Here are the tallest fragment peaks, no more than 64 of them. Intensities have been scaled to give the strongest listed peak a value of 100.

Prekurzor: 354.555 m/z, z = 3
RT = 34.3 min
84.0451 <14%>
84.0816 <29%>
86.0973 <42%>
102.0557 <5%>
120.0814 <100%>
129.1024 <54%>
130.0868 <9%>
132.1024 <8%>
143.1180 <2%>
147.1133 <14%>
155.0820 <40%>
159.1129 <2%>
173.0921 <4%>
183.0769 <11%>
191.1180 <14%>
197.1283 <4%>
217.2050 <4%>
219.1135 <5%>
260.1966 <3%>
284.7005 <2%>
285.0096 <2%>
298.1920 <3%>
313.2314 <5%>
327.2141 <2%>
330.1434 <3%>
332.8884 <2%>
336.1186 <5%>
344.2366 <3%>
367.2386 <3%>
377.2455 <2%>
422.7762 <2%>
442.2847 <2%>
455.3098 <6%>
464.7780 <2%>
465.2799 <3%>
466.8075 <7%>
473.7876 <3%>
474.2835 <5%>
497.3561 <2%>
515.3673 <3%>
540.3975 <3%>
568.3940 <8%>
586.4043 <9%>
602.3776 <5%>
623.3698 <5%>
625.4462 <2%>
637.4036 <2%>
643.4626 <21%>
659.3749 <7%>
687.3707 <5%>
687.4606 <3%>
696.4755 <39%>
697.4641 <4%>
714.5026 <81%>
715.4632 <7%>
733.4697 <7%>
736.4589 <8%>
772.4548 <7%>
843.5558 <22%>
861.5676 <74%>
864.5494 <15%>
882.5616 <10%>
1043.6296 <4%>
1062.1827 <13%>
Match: EAFKRLVAK (99%)
Explained intensity: 61% | Bond coverage: 6 of 8 | Organism: Homo sapiens | Order taken from the database: R5-L6, V7-A8
Interpreted peaks:
- 84.0451: E-H2O immonium
- 84.0816: K-NH3 immonium
- 86.0973: L/I immonium
- 102.0557: a1
- 120.0814: F immonium
- 129.1024: y1-H2O
- 130.0868: y1-NH3
- 147.1133: y1
- 159.1129: y3^2
- 173.0921: a2
- 183.0769: b2-H2O
- 191.1180: AF-CO internal
- 219.1135: AF internal
- 330.1434: b3-H2O
- 422.7762: y7-NH3^2
- 466.8075: y8^2
- 497.3561: KRLV internal
- 586.4043: y5
- 714.5026: y6
- 861.5676: y7

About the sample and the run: Sampled organism(s): Homo sapiens. Recorded for this sample: extract: MHC class I immunoprecipitated peptides. The experiment did not involve protease digestion of the sample. The spectra were recorded on orbitrap.